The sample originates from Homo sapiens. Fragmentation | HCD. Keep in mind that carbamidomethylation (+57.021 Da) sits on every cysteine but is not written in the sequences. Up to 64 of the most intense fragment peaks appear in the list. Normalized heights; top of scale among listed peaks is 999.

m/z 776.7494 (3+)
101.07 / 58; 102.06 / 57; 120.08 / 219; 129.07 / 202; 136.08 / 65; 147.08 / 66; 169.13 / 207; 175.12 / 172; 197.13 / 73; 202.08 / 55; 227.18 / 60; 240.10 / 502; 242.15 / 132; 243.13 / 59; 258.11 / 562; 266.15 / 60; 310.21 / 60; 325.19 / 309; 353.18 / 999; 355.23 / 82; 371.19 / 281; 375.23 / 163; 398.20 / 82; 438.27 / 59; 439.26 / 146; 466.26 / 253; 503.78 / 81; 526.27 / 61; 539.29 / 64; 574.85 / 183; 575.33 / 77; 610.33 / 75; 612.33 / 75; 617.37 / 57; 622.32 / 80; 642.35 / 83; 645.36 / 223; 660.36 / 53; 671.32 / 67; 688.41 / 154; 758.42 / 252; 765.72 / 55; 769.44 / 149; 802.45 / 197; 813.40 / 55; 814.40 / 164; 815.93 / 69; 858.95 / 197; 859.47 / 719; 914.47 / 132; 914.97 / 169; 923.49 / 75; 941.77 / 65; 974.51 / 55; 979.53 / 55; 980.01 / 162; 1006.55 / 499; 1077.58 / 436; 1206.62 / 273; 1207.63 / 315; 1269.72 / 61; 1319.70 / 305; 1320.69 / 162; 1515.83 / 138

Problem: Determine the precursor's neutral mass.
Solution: With 1.00728 as the proton mass, (m/z − 1.00728) × 3 = 2327.226 Da.

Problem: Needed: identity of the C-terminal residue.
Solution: The residue is asparagine (N).

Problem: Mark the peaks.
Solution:
* 101.07 = immonium Q
* 102.06 = a1
* 120.08 = immonium F
* 169.13 = internal-PV-28
* 197.13 = internal-PV
* 202.08 = internal-SN
* 227.18 = internal-LL
* 240.10 = b2-18
* 242.15 = internal-QL
* 243.13 = internal-LE
* 258.11 = b2
* 310.21 = internal-PVL
* 353.18 = b3-18
* 355.23 = internal-QLL
* 371.19 = b3
* 439.26 = internal-PVLE
* 466.26 = b4-18
* 503.78 = y9(2+)
* 539.29 = y10(2+)
* 612.33 = b5
* 617.37 = y5
* 660.36 = y12(2+)
* 688.41 = y6
* 758.42 = y14(2+)
* 802.45 = y7
* 813.40 = b7
* 858.95 = y16(2+)
* 859.47 = y8
* 914.47 = y17-17(2+)
* 914.97 = y17-17(2+) isotope
* 979.53 = y18(2+)
* 1006.55 = y9
* 1077.58 = y10
* 1206.62 = y11
* 1207.63 = y11 isotope
* 1319.70 = y12
* 1515.83 = y14

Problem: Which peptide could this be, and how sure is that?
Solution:
* EQLLQSNPVLEAFGNAKTVRN, probability 99%